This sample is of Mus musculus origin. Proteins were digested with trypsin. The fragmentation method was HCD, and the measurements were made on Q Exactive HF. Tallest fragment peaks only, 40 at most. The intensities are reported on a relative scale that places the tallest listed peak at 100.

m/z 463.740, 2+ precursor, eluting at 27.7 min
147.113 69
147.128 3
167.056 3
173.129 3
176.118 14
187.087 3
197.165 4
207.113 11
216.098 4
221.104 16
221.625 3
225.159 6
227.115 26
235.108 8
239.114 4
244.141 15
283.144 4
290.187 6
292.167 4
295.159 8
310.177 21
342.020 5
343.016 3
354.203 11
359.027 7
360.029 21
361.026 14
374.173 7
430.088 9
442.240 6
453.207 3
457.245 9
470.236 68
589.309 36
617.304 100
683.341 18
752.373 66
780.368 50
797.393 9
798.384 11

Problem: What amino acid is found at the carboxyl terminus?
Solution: Lysine (K)

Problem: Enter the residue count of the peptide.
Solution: Length: 7 residues.

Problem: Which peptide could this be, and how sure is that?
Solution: SRPEFYK - 0.95

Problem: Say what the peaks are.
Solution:
  147.11 y1
  310.18 y2
  457.25 y3
  683.34 y5
  244.14 b2
  470.24 b4
  617.30 b5
  780.37 b6
  292.17 y2-H2O
  227.12 b2-NH3
  453.21 b4-NH3
  442.24 a4
  589.31 a5
  752.37 a6
  374.17 internal PEF

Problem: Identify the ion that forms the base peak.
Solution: m/z 617.304 is labelled b5, which refers to the first 5 residues (SRPEF), charge 1+.

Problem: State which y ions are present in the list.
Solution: y1, y2, y3 and y5.

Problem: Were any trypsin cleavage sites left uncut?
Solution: None were missed.